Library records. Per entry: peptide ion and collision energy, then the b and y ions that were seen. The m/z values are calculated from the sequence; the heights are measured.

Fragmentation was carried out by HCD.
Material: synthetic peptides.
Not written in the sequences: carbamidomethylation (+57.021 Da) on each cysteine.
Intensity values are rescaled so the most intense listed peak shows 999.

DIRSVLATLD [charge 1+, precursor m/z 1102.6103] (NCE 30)
Mz 229.118 Int 30 (b2)
Mz 385.219 Int 90 (b3)
Mz 472.251 Int 40 (b4)
Mz 571.320 Int 30 (b5)
Mz 755.441 Int 40 (b7)
Mz 856.489 Int 100 (b8)
Mz 874.499 Int 40 (y8)
Mz 969.573 Int 210 (b9)
Mz 987.583 Int 999 (y9)

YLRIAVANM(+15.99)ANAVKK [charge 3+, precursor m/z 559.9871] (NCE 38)
Mz 147.113 Int 619 (y1)
Mz 275.208 Int 619 (y2)
Mz 277.155 Int 60 (b2)
Mz 309.192 Int 120 (b5(2+))
Mz 358.726 Int 40 (b6(2+))
Mz 374.276 Int 170 (y3)
Mz 389.218 Int 60 (y7(2+))
Mz 394.245 Int 20 (b7(2+))
Mz 433.256 Int 280 (b3)
Mz 445.313 Int 210 (y4)
Mz 451.266 Int 70 (b8(2+))
Mz 481.758 Int 20 (y9(2+))
Mz 524.784 Int 100 (b9(2+))
Mz 546.340 Int 140 (b4)
Mz 559.356 Int 330 (y5)
Mz 617.377 Int 999 (b5)
Mz 630.393 Int 519 (y6)
Mz 716.445 Int 799 (b6)
Mz 777.429 Int 190 (y7)
Mz 787.482 Int 559 (b7)
Mz 891.472 Int 50 (y8)
Mz 901.525 Int 490 (b8)
Mz 962.509 Int 40 (y9)
Mz 1048.561 Int 30 (b9)

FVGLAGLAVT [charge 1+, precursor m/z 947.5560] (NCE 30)
Mz 120.066 Int 20 (y1)
Mz 247.144 Int 410 (b2)
Mz 290.171 Int 50 (y3)
Mz 304.166 Int 999 (b3)
Mz 417.250 Int 519 (b4)
Mz 488.287 Int 729 (b5)
Mz 545.308 Int 949 (b6)
Mz 658.392 Int 779 (b7)
Mz 701.419 Int 529 (y8)
Mz 729.429 Int 879 (b8)
Mz 800.488 Int 80 (y9)
Mz 828.498 Int 150 (b9)

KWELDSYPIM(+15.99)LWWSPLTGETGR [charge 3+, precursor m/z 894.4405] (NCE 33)
Mz 175.119 Int 60 (y1)
Mz 333.188 Int 120 (y3)
Mz 415.722 Int 140 (y8(2+))
Mz 444.224 Int 30 (b3)
Mz 462.231 Int 30 (y4)
Mz 510.245 Int 100 (b8(2+))
Mz 519.252 Int 150 (y5)
Mz 557.308 Int 40 (b4)
Mz 566.787 Int 40 (b9(2+))
Mz 620.300 Int 250 (y6)
Mz 640.305 Int 50 (b10(2+))
Mz 672.335 Int 90 (b5)
Mz 733.384 Int 90 (y7)
Mz 759.367 Int 50 (b6)
Mz 830.437 Int 899 (y8)
Mz 917.469 Int 999 (y9)
Mz 922.430 Int 420 (b7)
Mz 1103.548 Int 889 (y10)
Mz 1132.567 Int 180 (b9)
Mz 1279.603 Int 120 (b10)
Mz 1289.627 Int 210 (y11)
Mz 1392.687 Int 130 (b11)
Mz 1402.711 Int 90 (y12)
Mz 1578.766 Int 50 (b12)

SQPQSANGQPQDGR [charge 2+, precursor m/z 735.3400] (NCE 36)
Mz 175.119 Int 40 (y1)
Mz 216.098 Int 290 (b2)
Mz 232.140 Int 579 (y2)
Mz 313.151 Int 220 (b3)
Mz 347.167 Int 90 (y3)
Mz 475.226 Int 30 (y4)
Mz 572.279 Int 999 (y5)
Mz 627.795 Int 310 (y12(2+))
Mz 700.337 Int 70 (y6)
Mz 757.359 Int 430 (y7)
Mz 871.402 Int 370 (y8)
Mz 942.439 Int 280 (y9)
Mz 1029.471 Int 869 (y10)
Mz 1157.529 Int 140 (y11)
Mz 1238.540 Int 20 (b12)
Mz 1254.582 Int 589 (y12)

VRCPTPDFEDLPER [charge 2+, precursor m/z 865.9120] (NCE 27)
Mz 175.119 Int 180 (y1)
Mz 256.177 Int 80 (b2)
Mz 401.214 Int 80 (y3)
Mz 416.207 Int 80 (b3)
Mz 514.298 Int 999 (y4)
Mz 614.308 Int 30 (b5)
Mz 629.325 Int 50 (y5)
Mz 738.327 Int 70 (y12(2+))
Mz 826.388 Int 340 (b7)
Mz 905.436 Int 360 (y7)
Mz 1102.499 Int 130 (b9)
Mz 1117.516 Int 70 (y9)
Mz 1217.526 Int 839 (b10)
Mz 1315.616 Int 130 (y11)
Mz 1330.610 Int 100 (b11)
Mz 1475.647 Int 90 (y12)
Mz 1556.705 Int 90 (b13)

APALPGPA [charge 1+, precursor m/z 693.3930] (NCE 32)
Mz 169.097 Int 80 (b2)
Mz 187.108 Int 420 (y2)
Mz 240.134 Int 260 (b3)
Mz 244.129 Int 190 (y3)
Mz 341.182 Int 999 (y4)
Mz 353.218 Int 120 (b4)
Mz 454.266 Int 110 (y5)
Mz 507.293 Int 40 (b6)

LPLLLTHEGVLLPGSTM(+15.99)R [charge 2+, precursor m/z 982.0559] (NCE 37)
Mz 175.119 Int 220 (y1)
Mz 211.144 Int 799 (b2)
Mz 324.228 Int 999 (b3)
Mz 423.202 Int 60 (y3)
Mz 437.312 Int 400 (b4)
Mz 550.396 Int 90 (b5)
Mz 656.838 Int 50 (y12(2+))
Mz 664.308 Int 190 (y6)
Mz 777.392 Int 60 (y7)
Mz 890.476 Int 80 (y8)
Mz 917.545 Int 50 (b8)
Mz 974.567 Int 60 (b9)
Mz 1046.566 Int 100 (y10)
Mz 1073.635 Int 140 (b10)
Mz 1175.609 Int 90 (y11)
Mz 1186.719 Int 80 (b11)
Mz 1299.803 Int 60 (b12)
Mz 1312.668 Int 80 (y12)
Mz 1413.715 Int 70 (y13)

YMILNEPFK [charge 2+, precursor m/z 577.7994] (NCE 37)
Mz 147.113 Int 130 (y1)
Mz 294.181 Int 180 (y2)
Mz 295.111 Int 320 (b2)
Mz 391.234 Int 999 (y3)
Mz 408.195 Int 20 (b3)
Mz 520.277 Int 80 (y4)
Mz 521.279 Int 20 (b4)
Mz 634.320 Int 200 (y5)
Mz 635.322 Int 40 (b5)
Mz 747.404 Int 320 (y6)
Mz 860.488 Int 320 (y7)
Mz 991.528 Int 70 (y8)

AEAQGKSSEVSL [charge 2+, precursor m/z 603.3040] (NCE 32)
Mz 132.102 Int 310 (y1)
Mz 201.087 Int 569 (b2)
Mz 219.134 Int 999 (y2)
Mz 272.124 Int 130 (b3)
Mz 318.202 Int 30 (y3)
Mz 400.183 Int 60 (b4)
Mz 444.707 Int 60 (b9(2+))
Mz 457.204 Int 40 (b5)
Mz 537.757 Int 40 (b11(2+))
Mz 585.299 Int 80 (b6)
Mz 672.331 Int 60 (b7)
Mz 749.404 Int 30 (y7)
Mz 759.363 Int 60 (b8)
Mz 806.425 Int 240 (y8)
Mz 888.406 Int 500 (b9)
Mz 934.484 Int 70 (y9)
Mz 987.474 Int 300 (b10)
Mz 1005.521 Int 200 (y10)
Mz 1074.506 Int 80 (b11)

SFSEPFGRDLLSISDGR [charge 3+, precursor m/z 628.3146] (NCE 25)
Mz 232.140 Int 110 (y2)
Mz 235.108 Int 270 (b2)
Mz 317.661 Int 10 (y6(2+))
Mz 322.140 Int 80 (b3)
Mz 347.167 Int 20 (y3)
Mz 374.203 Int 10 (y7(2+))
Mz 434.199 Int 140 (y4)
Mz 451.182 Int 50 (b4)
Mz 547.283 Int 70 (y5)
Mz 568.772 Int 40 (b10(2+))
Mz 594.820 Int 40 (y11(2+))
Mz 625.314 Int 30 (b11(2+))
Mz 634.315 Int 240 (y6)
Mz 668.354 Int 30 (y12(2+))
Mz 716.881 Int 999 (y13(2+))
Mz 747.400 Int 50 (y7)
Mz 781.402 Int 110 (y14(2+))
Mz 824.918 Int 869 (y15(2+))
Mz 1136.537 Int 40 (b10)
Mz 1249.621 Int 10 (b11)

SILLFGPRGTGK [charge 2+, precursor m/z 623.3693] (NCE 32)
Mz 147.113 Int 40 (y1)
Mz 201.123 Int 899 (b2)
Mz 204.134 Int 40 (y2)
Mz 314.207 Int 879 (b3)
Mz 336.693 Int 10 (y7(2+))
Mz 362.203 Int 20 (y4)
Mz 410.227 Int 160 (y8(2+))
Mz 427.292 Int 120 (b4)
Mz 466.769 Int 200 (y9(2+))
Mz 518.305 Int 10 (y5)
Mz 523.311 Int 380 (y10(2+))
Mz 579.853 Int 20 (y11(2+))
Mz 615.357 Int 160 (y6)
Mz 672.379 Int 669 (y7)
Mz 819.447 Int 999 (y8)
Mz 932.531 Int 480 (y9)
Mz 1042.604 Int 10 (b10)
Mz 1045.615 Int 330 (y10)
Mz 1099.626 Int 20 (b11)

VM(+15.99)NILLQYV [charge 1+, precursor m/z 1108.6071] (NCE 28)
Mz 247.111 Int 220 (b2)
Mz 361.154 Int 480 (b3)
Mz 409.208 Int 80 (y3)
Mz 474.238 Int 999 (b4)
Mz 587.322 Int 639 (b5)
Mz 635.376 Int 70 (y5)
Mz 700.406 Int 360 (b6)
Mz 828.465 Int 330 (b7)
Mz 991.528 Int 280 (b8)

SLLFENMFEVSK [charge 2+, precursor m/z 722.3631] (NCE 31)
Mz 147.113 Int 50 (y1)
Mz 201.123 Int 999 (b2)
Mz 234.145 Int 230 (y2)
Mz 314.207 Int 410 (b3)
Mz 333.213 Int 140 (y3)
Mz 461.276 Int 20 (b4)
Mz 462.256 Int 140 (y4)
Mz 565.763 Int 40 (y9(2+))
Mz 609.324 Int 200 (y5)
Mz 622.305 Int 20 (y10(2+))
Mz 740.365 Int 120 (y6)
Mz 835.402 Int 20 (b7)
Mz 854.408 Int 350 (y7)
Mz 983.450 Int 589 (y8)
Mz 1130.519 Int 759 (y9)
Mz 1243.603 Int 300 (y10)